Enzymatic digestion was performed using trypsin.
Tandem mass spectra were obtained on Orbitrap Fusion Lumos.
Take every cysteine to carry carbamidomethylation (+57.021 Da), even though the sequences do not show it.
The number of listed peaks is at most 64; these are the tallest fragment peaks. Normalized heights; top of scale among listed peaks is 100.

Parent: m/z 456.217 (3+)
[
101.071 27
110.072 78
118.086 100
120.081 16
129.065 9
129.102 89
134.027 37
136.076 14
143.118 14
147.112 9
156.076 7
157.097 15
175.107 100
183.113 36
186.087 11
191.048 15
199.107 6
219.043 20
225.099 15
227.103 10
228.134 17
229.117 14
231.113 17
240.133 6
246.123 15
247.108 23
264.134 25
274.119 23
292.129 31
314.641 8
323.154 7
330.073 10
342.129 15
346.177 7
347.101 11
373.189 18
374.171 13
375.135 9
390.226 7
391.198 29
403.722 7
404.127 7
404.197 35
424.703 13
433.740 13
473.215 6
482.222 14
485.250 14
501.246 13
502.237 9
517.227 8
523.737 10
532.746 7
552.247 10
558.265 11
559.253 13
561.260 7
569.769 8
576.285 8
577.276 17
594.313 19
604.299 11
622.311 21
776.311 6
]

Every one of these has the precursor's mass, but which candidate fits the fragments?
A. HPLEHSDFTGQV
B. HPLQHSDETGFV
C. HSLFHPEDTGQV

Option C.

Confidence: 99%
Identified fragments:
ion	m/z
y1	118.086
b2	225.099
b4	485.250
b5	622.311
b7^2	424.703
b8^2	482.222
b9^2	532.746
b10^2	561.260
y2-H2O	228.134
y2-NH3	229.117
b5-H2O	604.299
b8-H2O^2	473.215
b9-H2O^2	523.737
b10-H2O^2	552.247
a5	594.313
internal PED	342.129
imm Q	101.071
imm H	110.072
imm F	120.081